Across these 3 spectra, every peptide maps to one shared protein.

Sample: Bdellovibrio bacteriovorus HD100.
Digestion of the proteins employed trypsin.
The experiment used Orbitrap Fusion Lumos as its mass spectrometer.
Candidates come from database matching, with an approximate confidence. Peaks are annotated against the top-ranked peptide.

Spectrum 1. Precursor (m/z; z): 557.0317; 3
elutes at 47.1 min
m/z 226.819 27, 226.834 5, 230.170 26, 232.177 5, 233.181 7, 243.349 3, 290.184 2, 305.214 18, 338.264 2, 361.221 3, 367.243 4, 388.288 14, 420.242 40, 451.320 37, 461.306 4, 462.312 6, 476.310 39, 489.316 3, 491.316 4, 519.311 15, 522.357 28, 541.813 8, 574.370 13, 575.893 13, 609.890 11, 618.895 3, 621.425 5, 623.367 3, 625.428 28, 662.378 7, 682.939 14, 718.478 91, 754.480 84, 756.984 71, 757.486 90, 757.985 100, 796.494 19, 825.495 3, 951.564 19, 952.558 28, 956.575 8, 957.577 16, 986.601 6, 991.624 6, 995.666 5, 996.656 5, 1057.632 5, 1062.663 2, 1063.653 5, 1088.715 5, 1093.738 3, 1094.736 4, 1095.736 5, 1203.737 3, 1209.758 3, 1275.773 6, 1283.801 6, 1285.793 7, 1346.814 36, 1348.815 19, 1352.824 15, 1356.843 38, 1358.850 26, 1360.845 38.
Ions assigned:
718.478 → y4
420.242 → b1
476.310 → b3²⁺
451.320 → y1
625.428 → y6²⁺
522.357 → y2
305.214 → cleaved tag
519.311 → b2
575.893 → y5²⁺
574.370 → b5²⁺
609.890 → b6²⁺
621.425 → y3
491.316 → a2
Peptide matches:
1) (+304.21)-DVK(+304.21)PVAK(+304.21) - confident, 99%

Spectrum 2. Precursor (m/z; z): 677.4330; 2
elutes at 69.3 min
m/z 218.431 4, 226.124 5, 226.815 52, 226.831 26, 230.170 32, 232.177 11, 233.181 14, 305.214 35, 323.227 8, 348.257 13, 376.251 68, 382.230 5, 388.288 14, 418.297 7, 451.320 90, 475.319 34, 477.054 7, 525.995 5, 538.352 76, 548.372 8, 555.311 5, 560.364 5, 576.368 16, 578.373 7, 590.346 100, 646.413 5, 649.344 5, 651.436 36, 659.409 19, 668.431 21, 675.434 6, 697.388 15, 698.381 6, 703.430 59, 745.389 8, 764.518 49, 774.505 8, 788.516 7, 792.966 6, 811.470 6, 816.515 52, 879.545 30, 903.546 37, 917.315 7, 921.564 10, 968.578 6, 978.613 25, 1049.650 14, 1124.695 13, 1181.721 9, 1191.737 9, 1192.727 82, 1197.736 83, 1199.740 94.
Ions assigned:
590.346 → b3
451.320 → y1
538.352 → y2
376.251 → b1
703.430 → b4
816.515 → b5
764.518 → y4
903.546 → b6
651.436 → y3
305.214 → cleaved tag
475.319 → b2
879.545 → y5
978.613 → y6
668.431 → precursor-H2O²⁺
348.257 → a1
788.516 → a5
675.434 → a4
Peptide matches:
1) (+304.21)-AVDLLSK(+304.21) - confident, 99%

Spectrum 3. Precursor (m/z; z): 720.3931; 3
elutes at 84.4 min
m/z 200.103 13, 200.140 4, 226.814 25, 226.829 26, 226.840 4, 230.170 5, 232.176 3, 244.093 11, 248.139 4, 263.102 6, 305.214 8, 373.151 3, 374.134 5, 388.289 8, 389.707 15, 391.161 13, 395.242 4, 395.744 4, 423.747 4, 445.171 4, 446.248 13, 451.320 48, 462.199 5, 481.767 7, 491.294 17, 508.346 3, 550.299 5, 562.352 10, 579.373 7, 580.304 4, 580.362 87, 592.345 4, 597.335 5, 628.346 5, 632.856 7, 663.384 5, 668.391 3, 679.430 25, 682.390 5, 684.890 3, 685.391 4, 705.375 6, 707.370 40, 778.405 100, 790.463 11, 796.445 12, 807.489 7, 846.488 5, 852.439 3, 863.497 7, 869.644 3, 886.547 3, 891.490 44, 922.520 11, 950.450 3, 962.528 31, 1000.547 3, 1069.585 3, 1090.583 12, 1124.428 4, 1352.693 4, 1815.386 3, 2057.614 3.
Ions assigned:
778.405 → b4
580.362 → y2
451.320 → y1
891.490 → b5
707.370 → b3
962.528 → b6
679.430 → y3
491.294 → b1
200.103 → internal-AQ
391.161 → internal-QFD
1090.583 → b7
790.463 → y4-NH3
922.520 → y5
244.093 → internal-DQ
562.352 → y2-H2O
305.214 → cleaved tag
807.489 → y4
863.497 → a5
263.102 → internal-FD
462.199 → internal-AQFD
1352.693 → b9
592.345 → b2
395.242 → y4-H2O²⁺
1069.585 → y6
Peptide matches:
1) (+304.21)-WTDAIAQFDQVEK(+304.21) - confident, 99%

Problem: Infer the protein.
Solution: Tetratricopeptide repeat protein (Bd3409, Q6MHX5).

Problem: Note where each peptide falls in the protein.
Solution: DVKPVAK (170-176), WTDAIAQFDQVEK (410-422), AVDLLSK (603-609).

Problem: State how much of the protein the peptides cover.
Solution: Of the 940 residues in the protein, the peptides cover 27, or 3%.